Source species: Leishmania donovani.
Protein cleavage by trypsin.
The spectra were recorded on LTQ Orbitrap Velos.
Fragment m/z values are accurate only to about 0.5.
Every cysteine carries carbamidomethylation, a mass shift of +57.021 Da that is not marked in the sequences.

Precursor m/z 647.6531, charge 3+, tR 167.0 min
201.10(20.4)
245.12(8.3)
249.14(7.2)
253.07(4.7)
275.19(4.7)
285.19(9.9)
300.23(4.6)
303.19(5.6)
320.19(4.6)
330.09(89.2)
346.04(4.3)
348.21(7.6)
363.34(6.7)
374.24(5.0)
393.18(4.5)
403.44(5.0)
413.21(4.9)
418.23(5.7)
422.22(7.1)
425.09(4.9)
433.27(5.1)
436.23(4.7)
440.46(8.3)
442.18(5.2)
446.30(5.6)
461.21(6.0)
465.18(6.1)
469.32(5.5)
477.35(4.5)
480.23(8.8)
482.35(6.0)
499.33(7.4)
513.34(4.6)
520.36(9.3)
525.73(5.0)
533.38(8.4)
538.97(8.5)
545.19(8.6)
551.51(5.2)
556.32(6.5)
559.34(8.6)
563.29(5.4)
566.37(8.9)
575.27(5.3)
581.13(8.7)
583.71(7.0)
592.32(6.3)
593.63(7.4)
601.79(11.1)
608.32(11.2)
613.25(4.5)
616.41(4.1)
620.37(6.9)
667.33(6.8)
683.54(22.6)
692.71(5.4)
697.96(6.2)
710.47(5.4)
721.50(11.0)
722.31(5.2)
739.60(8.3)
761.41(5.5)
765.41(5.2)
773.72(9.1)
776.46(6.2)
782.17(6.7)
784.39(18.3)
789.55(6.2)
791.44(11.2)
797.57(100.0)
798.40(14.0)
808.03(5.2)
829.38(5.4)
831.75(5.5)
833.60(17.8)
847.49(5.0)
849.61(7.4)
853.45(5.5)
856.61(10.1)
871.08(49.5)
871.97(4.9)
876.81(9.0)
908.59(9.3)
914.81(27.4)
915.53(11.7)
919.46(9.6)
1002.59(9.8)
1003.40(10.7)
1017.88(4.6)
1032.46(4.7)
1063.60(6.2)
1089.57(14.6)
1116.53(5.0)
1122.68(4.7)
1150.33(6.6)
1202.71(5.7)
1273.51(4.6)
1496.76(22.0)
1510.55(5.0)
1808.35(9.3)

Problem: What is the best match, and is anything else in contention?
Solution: ISFPFFISSMTGGEAHGR, secure

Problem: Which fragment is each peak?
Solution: 201.10 = b2, 285.19 = y5 2+, 320.19 = a3, 330.09 = b3-H2O, 348.21 = b3, 440.46 = y4, 545.19 = y11 2+, 581.13 = y16 3+, 592.32 = b5, 601.79 = y12 2+, 608.32 = y6-H2O, 683.54 = y7, 721.50 = b6-H2O, 722.31 = b6-H2O iso1, 739.60 = b6, 784.39 = y8, 797.57 = y15 2+, 871.08 = y16 2+, 914.81 = y17 2+, 915.53 = y9, 1002.59 = y10, 1089.57 = y11, 1202.71 = y12, 1496.76 = y14

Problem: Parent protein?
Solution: Isopentenyl-diphosphate delta-isomerase (Type II), putative (CGC20_14125, A0A3Q8IQB4), residues 69 to 86.